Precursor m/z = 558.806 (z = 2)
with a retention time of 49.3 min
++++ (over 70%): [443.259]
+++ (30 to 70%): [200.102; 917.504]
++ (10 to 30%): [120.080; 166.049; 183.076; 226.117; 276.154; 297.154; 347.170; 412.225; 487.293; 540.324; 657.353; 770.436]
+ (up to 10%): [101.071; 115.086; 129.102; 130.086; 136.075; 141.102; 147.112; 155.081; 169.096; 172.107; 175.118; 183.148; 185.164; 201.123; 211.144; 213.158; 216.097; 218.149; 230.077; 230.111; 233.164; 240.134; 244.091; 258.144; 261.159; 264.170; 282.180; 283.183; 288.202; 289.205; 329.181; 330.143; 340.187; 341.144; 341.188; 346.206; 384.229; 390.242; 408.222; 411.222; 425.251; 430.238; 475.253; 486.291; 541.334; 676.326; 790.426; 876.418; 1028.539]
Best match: AQFLVDPQAK (99%)
Chemical formula: C51H81N13O15; Calculated mass: 1115.5975 Da; Intensity explained: 66%; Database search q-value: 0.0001; Measured neutral mass: 1115.597 Da; Stretches of unproven order: A1-Q2, V5-D6
Identified fragments: immonium Q = 101.071 | immonium F = 120.080 | y1-H2O = 129.102 | y1-NH3 = 130.086 | y1 = 147.112 | a2 = 172.107 | b2-NH3 = 183.076 | int. LV-CO = 185.164 | b2 = 200.102 | y2-NH3 = 201.123 | int. LV = 213.158 | y2 = 218.149 | int. PQ = 226.117 | int. FL-CO = 233.164 | int. FL = 261.159 | int. PQA = 297.154 | y6++ = 329.181 | b3-NH3 = 330.143 | int. DPQ = 341.144 | y3 = 346.206 | b3 = 347.170 | y4-H2O = 425.251 | y4 = 443.259 | int. FLVD = 475.253 | y6 = 657.353 | y7 = 770.436 | y8 = 917.504 | y9-NH3 = 1028.539

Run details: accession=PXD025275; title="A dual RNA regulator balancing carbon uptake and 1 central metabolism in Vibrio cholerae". The sample was obtained from Vibrio cholerae O1 biovar El Tor str. N16961. Recorded for this sample: material: cell lysate immunoprecipitate; genotype: wild type with SPA-tagged vcdP over-expression plasmid; treatment: anti-FLAG pull-down; medium: LB; time: mid-log phase. The proteins had been digested by trypsin. How were the spectra acquired? On Q Exactive Plus, using HCD.